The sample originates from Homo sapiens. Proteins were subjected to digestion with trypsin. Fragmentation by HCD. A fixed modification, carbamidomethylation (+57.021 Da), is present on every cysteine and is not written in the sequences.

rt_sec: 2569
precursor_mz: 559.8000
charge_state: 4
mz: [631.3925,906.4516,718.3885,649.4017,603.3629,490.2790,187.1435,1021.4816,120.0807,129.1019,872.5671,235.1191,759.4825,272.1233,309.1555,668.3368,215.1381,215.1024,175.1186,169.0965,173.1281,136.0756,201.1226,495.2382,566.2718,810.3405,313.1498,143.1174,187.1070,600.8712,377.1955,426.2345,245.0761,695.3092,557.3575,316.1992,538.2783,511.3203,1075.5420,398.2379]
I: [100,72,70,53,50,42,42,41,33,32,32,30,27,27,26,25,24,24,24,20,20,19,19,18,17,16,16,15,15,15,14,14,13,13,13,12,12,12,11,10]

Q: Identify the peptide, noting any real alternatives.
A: PHLM(ox)AEDEPSGALLKPLVFR 0.99

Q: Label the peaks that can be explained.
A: 631.3925 (y5), 649.4017 (y12^2), 120.0807 (Imm-F), 872.5671 (y7), 235.1191 (b2), 759.4825 (y6), 175.1186 (y1), 495.2382 (b4), 566.2718 (b5), 810.3405 (b7), 313.1498 (int PSGA), 600.8712 (y11^2), 426.2345 (int PSGAL), 695.3092 (b6), 557.3575 (y10^2), 316.1992 (y5^2), 538.2783 (a5)